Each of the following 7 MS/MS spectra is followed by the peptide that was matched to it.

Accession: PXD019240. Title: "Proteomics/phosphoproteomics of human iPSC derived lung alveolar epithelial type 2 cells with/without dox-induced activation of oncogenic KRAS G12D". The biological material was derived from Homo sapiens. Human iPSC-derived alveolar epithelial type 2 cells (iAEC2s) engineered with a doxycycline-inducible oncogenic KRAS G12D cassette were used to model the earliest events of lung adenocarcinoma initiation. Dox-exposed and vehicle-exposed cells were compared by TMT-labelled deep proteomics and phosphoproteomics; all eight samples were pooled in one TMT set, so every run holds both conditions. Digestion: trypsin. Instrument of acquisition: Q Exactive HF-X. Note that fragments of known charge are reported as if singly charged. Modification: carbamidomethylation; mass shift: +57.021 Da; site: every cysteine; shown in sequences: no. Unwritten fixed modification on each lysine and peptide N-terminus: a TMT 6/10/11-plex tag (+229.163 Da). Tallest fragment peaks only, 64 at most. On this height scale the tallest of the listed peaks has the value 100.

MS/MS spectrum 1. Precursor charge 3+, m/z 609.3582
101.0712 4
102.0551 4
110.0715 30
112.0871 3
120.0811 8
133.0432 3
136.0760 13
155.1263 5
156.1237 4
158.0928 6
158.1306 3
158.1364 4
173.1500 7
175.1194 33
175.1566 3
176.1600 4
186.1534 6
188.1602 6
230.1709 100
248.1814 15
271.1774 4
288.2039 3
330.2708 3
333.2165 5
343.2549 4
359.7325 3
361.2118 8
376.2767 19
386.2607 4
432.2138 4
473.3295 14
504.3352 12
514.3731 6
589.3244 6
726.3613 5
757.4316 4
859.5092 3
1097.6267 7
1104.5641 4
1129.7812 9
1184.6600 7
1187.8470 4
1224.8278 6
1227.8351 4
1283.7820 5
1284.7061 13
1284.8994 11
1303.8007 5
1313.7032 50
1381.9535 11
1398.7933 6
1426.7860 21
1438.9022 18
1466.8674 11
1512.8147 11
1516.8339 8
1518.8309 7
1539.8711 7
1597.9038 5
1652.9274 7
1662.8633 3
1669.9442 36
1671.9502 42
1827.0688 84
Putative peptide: MYSKGASEIILR
Certainty: 90%
Elemental formula: C76[13C]8H142N18[15N]2O22S
Measured neutral mass: 1825.053 Da
Residues whose order the peaks leave open: Y2-E8
Assigned peaks:
101.0712 4 ?
102.0551 4 imm E
110.0715 30 ?
112.0871 3 imm R-NH3
120.0811 8 ?
133.0432 3 ?
136.0760 13 imm Y
155.1263 5 ?
156.1237 4 ?
158.0928 6 y1-NH3
158.1306 3 ?
158.1364 4 ?
173.1500 7 ?
175.1194 33 y1
175.1566 3 ?
176.1600 4 ?
186.1534 6 ?
188.1602 6 ?
230.1709 100 tag ion
248.1814 15 ?
271.1774 4 y2-NH3
288.2039 3 y2
330.2708 3 ?
333.2165 5 a1
343.2549 4 ?
359.7325 3 ?
361.2118 8 b1
376.2767 19 ?
386.2607 4 ?
432.2138 4 ?
473.3295 14 ?
504.3352 12 ?
514.3731 6 y4
589.3244 6 ?
726.3613 5 ?
757.4316 4 ?
859.5092 3 ?
1097.6267 7 ?
1104.5641 4 ?
1129.7812 9 ?
1184.6600 7 ?
1187.8470 4 ?
1224.8278 6 ?
1227.8351 4 ?
1283.7820 5 ?
1284.7061 13 ?
1284.8994 11 ?
1303.8007 5 ?
1313.7032 50 ?
1381.9535 11 ?
1398.7933 6 ?
1426.7860 21 ?
1438.9022 18 ?
1466.8674 11 ?
1512.8147 11 ?
1516.8339 8 ?
1518.8309 7 ?
1539.8711 7 ?
1597.9038 5 ?
1652.9274 7 ?
1662.8633 3 ?
1669.9442 36 ?
1671.9502 42 ?
1827.0688 84 ?

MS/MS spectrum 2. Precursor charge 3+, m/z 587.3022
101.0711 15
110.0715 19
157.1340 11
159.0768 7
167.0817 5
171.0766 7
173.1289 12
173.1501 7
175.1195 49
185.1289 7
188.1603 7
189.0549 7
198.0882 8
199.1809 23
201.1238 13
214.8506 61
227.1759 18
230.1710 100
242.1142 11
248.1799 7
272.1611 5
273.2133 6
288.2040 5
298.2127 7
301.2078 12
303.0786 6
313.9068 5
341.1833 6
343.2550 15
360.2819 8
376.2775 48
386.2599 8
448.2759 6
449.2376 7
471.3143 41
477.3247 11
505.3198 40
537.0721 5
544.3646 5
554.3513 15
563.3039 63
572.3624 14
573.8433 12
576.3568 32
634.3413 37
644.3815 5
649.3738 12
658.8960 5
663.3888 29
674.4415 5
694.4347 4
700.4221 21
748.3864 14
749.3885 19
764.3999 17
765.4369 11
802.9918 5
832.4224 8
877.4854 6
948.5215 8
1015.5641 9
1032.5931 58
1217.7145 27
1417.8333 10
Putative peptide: AFDANTM[Oxidation]TSAEK
Certainty: 99%
Elemental formula: C69[13C]8H124N16[15N]2O26S
Measured neutral mass: 1758.885 Da
Residues whose order the peaks leave open: T6-T8
Assigned peaks:
101.0711 15 ?
110.0715 19 ?
157.1340 11 ?
159.0768 7 ?
167.0817 5 ?
171.0766 7 ?
173.1289 12 ?
173.1501 7 ?
175.1195 49 ?
185.1289 7 ?
188.1603 7 ?
189.0549 7 ?
198.0882 8 ?
199.1809 23 ?
201.1238 13 ?
214.8506 61 ?
227.1759 18 ?
230.1710 100 tag ion
242.1142 11 ?
248.1799 7 ?
272.1611 5 ?
273.2133 6 a1
288.2040 5 ?
298.2127 7 ?
301.2078 12 b1
303.0786 6 ?
313.9068 5 ?
341.1833 6 ?
343.2550 15 ?
360.2819 8 ?
376.2775 48 y1
386.2599 8 ?
448.2759 6 b2
449.2376 7 ?
471.3143 41 ?
477.3247 11 ?
505.3198 40 y2
537.0721 5 ?
544.3646 5 ?
554.3513 15 ?
563.3039 63 b3
572.3624 14 ?
573.8433 12 ?
576.3568 32 y3
634.3413 37 b4
644.3815 5 ?
649.3738 12 ?
658.8960 5 ?
663.3888 29 y4
674.4415 5 ?
694.4347 4 ?
700.4221 21 ?
748.3864 14 b5
749.3885 19 ?
764.3999 17 ?
765.4369 11 ?
802.9918 5 ?
832.4224 8 ?
877.4854 6 ?
948.5215 8 y7-CH4SO
1015.5641 9 ?
1032.5931 58 ?
1217.7145 27 ?
1417.8333 10 ?

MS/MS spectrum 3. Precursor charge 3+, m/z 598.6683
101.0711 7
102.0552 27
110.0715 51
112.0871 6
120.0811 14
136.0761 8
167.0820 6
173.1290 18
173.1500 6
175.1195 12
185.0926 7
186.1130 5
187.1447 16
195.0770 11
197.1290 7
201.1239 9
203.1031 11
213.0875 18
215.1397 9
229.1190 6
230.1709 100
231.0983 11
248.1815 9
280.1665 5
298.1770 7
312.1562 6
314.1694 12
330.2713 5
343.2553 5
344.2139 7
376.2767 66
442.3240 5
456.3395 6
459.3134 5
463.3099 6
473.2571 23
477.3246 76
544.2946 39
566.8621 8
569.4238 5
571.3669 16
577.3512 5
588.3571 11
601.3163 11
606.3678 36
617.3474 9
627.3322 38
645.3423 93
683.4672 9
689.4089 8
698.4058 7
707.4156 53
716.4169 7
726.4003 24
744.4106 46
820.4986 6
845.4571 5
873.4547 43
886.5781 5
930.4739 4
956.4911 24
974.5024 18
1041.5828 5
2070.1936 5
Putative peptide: NEATVETLTETK
Certainty: 99%
Elemental formula: C71[13C]8H134N16[15N]2O28
Measured neutral mass: 1792.983 Da
Residues whose order the peaks leave open: none
Assigned peaks:
101.0711 7 ?
102.0552 27 imm E
110.0715 51 ?
112.0871 6 ?
120.0811 14 ?
136.0761 8 ?
167.0820 6 ?
173.1290 18 internal-TV-CO
173.1500 6 ?
175.1195 12 ?
185.0926 7 ?
186.1130 5 ?
187.1447 16 internal-TL-CO
195.0770 11 ?
197.1290 7 internal-TL-H2O
201.1239 9 internal-TV
203.1031 11 internal-ET-CO
213.0875 18 internal-ET-H2O
215.1397 9 internal-TL
229.1190 6 internal-VE
230.1709 100 tag ion
231.0983 11 internal-ET
248.1815 9 ?
280.1665 5 ?
298.1770 7 ?
312.1562 6 ?
314.1694 12 ?
330.2713 5 ?
343.2553 5 ?
344.2139 7 b1
376.2767 66 y1
442.3240 5 ?
456.3395 6 ?
459.3134 5 y2-H2O
463.3099 6 ?
473.2571 23 b2
477.3246 76 y2
544.2946 39 b3
566.8621 8 ?
569.4238 5 ?
571.3669 16 ?
577.3512 5 ?
588.3571 11 y3-H2O
601.3163 11 ?
606.3678 36 y3
617.3474 9 y9-NH3²⁺
627.3322 38 b4-H2O
645.3423 93 b4
683.4672 9 ?
689.4089 8 y4-H2O
698.4058 7 ?
707.4156 53 y4
716.4169 7 a5
726.4003 24 b5-H2O
744.4106 46 b5
820.4986 6 y5
845.4571 5 a6
873.4547 43 b6
886.5781 5 ?
930.4739 4 ?
956.4911 24 b7-H2O
974.5024 18 b7
1041.5828 5 ?
2070.1936 5 ?

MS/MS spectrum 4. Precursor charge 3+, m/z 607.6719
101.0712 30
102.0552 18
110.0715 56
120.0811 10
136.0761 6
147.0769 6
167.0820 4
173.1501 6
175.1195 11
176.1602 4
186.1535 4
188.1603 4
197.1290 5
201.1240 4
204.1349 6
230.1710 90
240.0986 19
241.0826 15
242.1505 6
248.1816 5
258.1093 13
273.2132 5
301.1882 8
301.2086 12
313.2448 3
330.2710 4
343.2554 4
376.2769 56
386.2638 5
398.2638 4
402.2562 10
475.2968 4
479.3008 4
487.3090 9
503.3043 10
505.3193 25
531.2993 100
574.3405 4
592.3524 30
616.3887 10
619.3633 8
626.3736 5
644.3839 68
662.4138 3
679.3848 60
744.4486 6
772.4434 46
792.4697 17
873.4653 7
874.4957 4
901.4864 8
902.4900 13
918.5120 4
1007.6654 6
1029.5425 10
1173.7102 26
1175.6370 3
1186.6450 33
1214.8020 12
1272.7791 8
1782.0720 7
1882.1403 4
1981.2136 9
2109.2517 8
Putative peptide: ATELQEQLSSEK
Certainty: 99%
Elemental formula: C72[13C]8H135N17[15N]2O28
Measured neutral mass: 1819.994 Da
Residues whose order the peaks leave open: none
Assigned peaks:
101.0712 30 imm Q
102.0552 18 imm E
110.0715 56 ?
120.0811 10 ?
136.0761 6 ?
147.0769 6 ?
167.0820 4 ?
173.1501 6 ?
175.1195 11 ?
176.1602 4 ?
186.1535 4 ?
188.1603 4 ?
197.1290 5 ?
201.1240 4 internal-LS
204.1349 6 ?
230.1710 90 tag ion
240.0986 19 internal-QE-H2O
241.0826 15 ?
242.1505 6 internal-LQ
248.1816 5 ?
258.1093 13 internal-QE
273.2132 5 a1
301.1882 8 ?
301.2086 12 b1
313.2448 3 ?
330.2710 4 ?
343.2554 4 ?
376.2769 56 y1
386.2638 5 ?
398.2638 4 ?
402.2562 10 b2
475.2968 4 ?
479.3008 4 ?
487.3090 9 y2-H2O
503.3043 10 a3
505.3193 25 y2
531.2993 100 b3
574.3405 4 y3-H2O
592.3524 30 y3
616.3887 10 a4
619.3633 8 ?
626.3736 5 b4-H2O
644.3839 68 b4
662.4138 3 ?
679.3848 60 y4
744.4486 6 a5
772.4434 46 b5
792.4697 17 y5
873.4653 7 ?
874.4957 4 ?
901.4864 8 b6
902.4900 13 ?
918.5120 4 ?
1007.6654 6 ?
1029.5425 10 b7
1173.7102 26 ?
1175.6370 3 ?
1186.6450 33 ?
1214.8020 12 ?
1272.7791 8 ?
1782.0720 7 ?
1882.1403 4 ?
1981.2136 9 ?
2109.2517 8 ?

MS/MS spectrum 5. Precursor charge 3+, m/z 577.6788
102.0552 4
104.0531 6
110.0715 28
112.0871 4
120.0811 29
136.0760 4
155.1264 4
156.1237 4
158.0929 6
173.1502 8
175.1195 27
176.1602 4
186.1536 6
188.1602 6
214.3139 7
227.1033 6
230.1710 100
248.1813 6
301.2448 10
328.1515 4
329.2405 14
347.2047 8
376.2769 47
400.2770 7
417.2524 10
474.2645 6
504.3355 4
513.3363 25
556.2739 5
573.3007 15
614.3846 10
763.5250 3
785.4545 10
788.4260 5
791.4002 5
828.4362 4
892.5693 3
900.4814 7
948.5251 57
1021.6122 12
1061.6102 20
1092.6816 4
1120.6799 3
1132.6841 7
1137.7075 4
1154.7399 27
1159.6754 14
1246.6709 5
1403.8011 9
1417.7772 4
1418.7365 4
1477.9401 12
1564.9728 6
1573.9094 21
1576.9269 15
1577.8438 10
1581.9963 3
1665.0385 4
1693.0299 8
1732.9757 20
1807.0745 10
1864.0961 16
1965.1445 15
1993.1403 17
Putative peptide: VAFKYCQK
Certainty: 90%
Elemental formula: C72[13C]12H134N15[15N]3O18S
Measured neutral mass: 1730.015 Da
Residues whose order the peaks leave open: F3-C6
Assigned peaks:
102.0552 4 ?
104.0531 6 ?
110.0715 28 ?
112.0871 4 ?
120.0811 29 imm F
136.0760 4 imm Y
155.1264 4 ?
156.1237 4 ?
158.0929 6 ?
173.1502 8 ?
175.1195 27 ?
176.1602 4 ?
186.1536 6 ?
188.1602 6 ?
214.3139 7 ?
227.1033 6 ?
230.1710 100 tag ion
248.1813 6 ?
301.2448 10 a1
328.1515 4 ?
329.2405 14 b1
347.2047 8 ?
376.2769 47 y1
400.2770 7 b2
417.2524 10 ?
474.2645 6 ?
504.3355 4 y2
513.3363 25 ?
556.2739 5 ?
573.3007 15 ?
614.3846 10 ?
763.5250 3 ?
785.4545 10 ?
788.4260 5 ?
791.4002 5 ?
828.4362 4 ?
892.5693 3 ?
900.4814 7 ?
948.5251 57 ?
1021.6122 12 ?
1061.6102 20 ?
1092.6816 4 ?
1120.6799 3 ?
1132.6841 7 ?
1137.7075 4 ?
1154.7399 27 ?
1159.6754 14 ?
1246.6709 5 ?
1403.8011 9 ?
1417.7772 4 ?
1418.7365 4 ?
1477.9401 12 ?
1564.9728 6 ?
1573.9094 21 ?
1576.9269 15 ?
1577.8438 10 ?
1581.9963 3 ?
1665.0385 4 ?
1693.0299 8 ?
1732.9757 20 ?
1807.0745 10 ?
1864.0961 16 ?
1965.1445 15 ?
1993.1403 17 ?

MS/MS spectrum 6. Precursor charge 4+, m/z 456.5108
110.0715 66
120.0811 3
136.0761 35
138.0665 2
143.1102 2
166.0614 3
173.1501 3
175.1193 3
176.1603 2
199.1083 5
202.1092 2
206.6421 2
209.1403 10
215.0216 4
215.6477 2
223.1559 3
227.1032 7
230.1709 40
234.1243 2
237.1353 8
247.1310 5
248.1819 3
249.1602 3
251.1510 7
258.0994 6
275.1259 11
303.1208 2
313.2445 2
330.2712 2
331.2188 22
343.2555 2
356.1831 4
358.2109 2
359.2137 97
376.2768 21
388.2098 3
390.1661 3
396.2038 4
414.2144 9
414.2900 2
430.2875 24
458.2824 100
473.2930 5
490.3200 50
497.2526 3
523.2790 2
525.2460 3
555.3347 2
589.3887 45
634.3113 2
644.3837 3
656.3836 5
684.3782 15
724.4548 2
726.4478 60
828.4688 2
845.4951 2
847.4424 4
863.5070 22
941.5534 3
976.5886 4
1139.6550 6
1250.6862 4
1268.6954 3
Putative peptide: EVPEYLHHVNK
Certainty: 99%
Elemental formula: C78[13C]8H133N19[15N]2O22
Measured neutral mass: 1822.014 Da
Residues whose order the peaks leave open: none
Assigned peaks:
110.0715 66 imm H
120.0811 3 ?
136.0761 35 imm Y
138.0665 2 ?
143.1102 2 ?
166.0614 3 ?
173.1501 3 ?
175.1193 3 ?
176.1603 2 ?
199.1083 5 internal-PE-CO
202.1092 2 ?
206.6421 2 ?
209.1403 10 internal-HV-CO
215.0216 4 ?
215.6477 2 ?
223.1559 3 internal-LH-CO
227.1032 7 internal-PE
230.1709 40 tag ion
234.1243 2 ?
237.1353 8 internal-HV
247.1310 5 internal-HH-CO
248.1819 3 ?
249.1602 3 ?
251.1510 7 internal-LH
258.0994 6 ?
275.1259 11 internal-HH
303.1208 2 ?
313.2445 2 ?
330.2712 2 ?
331.2188 22 a1
343.2555 2 ?
356.1831 4 ?
358.2109 2 ?
359.2137 97 b1
376.2768 21 y1
388.2098 3 internal-LHH
390.1661 3 internal-PEY
396.2038 4 ?
414.2144 9 internal-YLH
414.2900 2 ?
430.2875 24 a2
458.2824 100 b2
473.2930 5 y2-NH3
490.3200 50 y2
497.2526 3 ?
523.2790 2 ?
525.2460 3 ?
555.3347 2 b3
589.3887 45 y3
634.3113 2 ?
644.3837 3 ?
656.3836 5 a4
684.3782 15 b4
724.4548 2 ?
726.4478 60 y4
828.4688 2 ?
845.4951 2 ?
847.4424 4 b5
863.5070 22 y5
941.5534 3 ?
976.5886 4 y6
1139.6550 6 y7
1250.6862 4 y8-H2O
1268.6954 3 y8

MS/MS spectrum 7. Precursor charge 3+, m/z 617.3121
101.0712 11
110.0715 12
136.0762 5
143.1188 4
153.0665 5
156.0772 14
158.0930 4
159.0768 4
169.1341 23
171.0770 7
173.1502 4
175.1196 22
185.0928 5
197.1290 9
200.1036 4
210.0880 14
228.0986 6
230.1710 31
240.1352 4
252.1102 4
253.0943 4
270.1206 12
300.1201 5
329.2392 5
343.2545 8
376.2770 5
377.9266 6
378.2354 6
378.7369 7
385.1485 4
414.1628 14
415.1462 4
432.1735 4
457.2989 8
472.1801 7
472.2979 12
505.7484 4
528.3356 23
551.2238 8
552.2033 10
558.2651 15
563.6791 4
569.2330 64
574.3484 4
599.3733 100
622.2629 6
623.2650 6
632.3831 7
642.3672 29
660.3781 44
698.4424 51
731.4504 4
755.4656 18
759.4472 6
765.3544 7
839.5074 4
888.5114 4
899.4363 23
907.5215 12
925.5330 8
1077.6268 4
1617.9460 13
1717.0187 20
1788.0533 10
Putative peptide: LETSVQGGGGLAM[Oxidation]NDR
Certainty: 90%
Elemental formula: C72[13C]4H129N22[15N]O28S
Measured neutral mass: 1848.914 Da
Residues whose order the peaks leave open: T3-S4, Q6-L11, M13-D15
Assigned peaks:
101.0712 11 imm Q
110.0715 12 ?
136.0762 5 ?
143.1188 4 ?
153.0665 5 ?
156.0772 14 ?
158.0930 4 y1-NH3
159.0768 4 ?
169.1341 23 ?
171.0770 7 ?
173.1502 4 ?
175.1196 22 y1
185.0928 5 ?
197.1290 9 ?
200.1036 4 ?
210.0880 14 ?
228.0986 6 ?
230.1710 31 tag ion
240.1352 4 ?
252.1102 4 ?
253.0943 4 ?
270.1206 12 ?
300.1201 5 ?
329.2392 5 ?
343.2545 8 b1
376.2770 5 ?
377.9266 6 ?
378.2354 6 ?
378.7369 7 ?
385.1485 4 ?
414.1628 14 ?
415.1462 4 ?
432.1735 4 ?
457.2989 8 ?
472.1801 7 ?
472.2979 12 b2
505.7484 4 ?
528.3356 23 ?
551.2238 8 y4
552.2033 10 ?
558.2651 15 y5-CH4SO
563.6791 4 ?
569.2330 64 ?
574.3484 4 ?
599.3733 100 ?
622.2629 6 y5
623.2650 6 ?
632.3831 7 a4
642.3672 29 b4-H2O
660.3781 44 b4
698.4424 51 ?
731.4504 4 a5
755.4656 18 ?
759.4472 6 b5
765.3544 7 ?
839.5074 4 ?
888.5114 4 ?
899.4363 23 y10-CH4SO
907.5215 12 ?
925.5330 8 ?
1077.6268 4 ?
1617.9460 13 ?
1717.0187 20 ?
1788.0533 10 ?